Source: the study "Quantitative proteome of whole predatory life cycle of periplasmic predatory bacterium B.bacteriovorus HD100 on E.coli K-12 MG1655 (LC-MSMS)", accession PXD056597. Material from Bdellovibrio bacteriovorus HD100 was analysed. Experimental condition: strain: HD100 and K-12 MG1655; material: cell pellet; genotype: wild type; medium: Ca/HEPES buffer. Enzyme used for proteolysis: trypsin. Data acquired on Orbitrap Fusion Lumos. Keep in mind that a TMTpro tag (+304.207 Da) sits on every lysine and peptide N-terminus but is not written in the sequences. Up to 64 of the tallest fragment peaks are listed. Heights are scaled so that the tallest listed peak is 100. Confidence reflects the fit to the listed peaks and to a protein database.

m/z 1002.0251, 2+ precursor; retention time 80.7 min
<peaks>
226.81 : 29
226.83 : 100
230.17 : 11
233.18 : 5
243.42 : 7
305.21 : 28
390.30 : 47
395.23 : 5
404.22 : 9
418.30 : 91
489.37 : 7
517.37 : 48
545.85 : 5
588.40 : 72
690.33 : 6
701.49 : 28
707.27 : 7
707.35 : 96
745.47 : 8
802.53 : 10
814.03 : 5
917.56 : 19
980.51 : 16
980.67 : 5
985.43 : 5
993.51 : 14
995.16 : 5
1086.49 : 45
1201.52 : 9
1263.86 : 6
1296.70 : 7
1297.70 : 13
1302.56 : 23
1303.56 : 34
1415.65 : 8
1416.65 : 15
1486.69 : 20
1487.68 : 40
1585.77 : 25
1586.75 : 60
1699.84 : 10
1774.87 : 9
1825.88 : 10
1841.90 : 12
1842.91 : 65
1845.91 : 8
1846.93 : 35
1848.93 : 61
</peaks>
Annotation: {"y3 +TQR": 404.22, "y6 +AMT": 707.35, "y8 +YD": 985.43, "y9 +T": 1086.49, "y10 +D": 1201.52, "y11 +T": 1302.56, "y12 +I": 1415.65, "y13 +A": 1486.69, "y14 +V": 1585.77, "b1 +I": 418.30, "b2 +V": 517.37, "b3 +A": 588.40, "b4 +I": 701.49, "b5 +T": 802.53, "b6 +D": 917.56, "b9 +TYD": 1296.70, "y6-NH3": 690.33, "a1": 390.30, "a2": 489.37, "precursor-NH3(2+)": 993.51, "whole tag": 305.21, "y11 13C": 1303.56, "y12 13C": 1416.65}
Suggested sequence: IVAITDTYDAMTTQR (0.99)
Chemical formula: C80[13C]7H144N20[15N]2O29S | Share of listed intensity explained: 55% | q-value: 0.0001 | Measured neutral mass: 2002.036 Da | Residues the ladder does not order: Y8-D9, A10-T12, T13-R15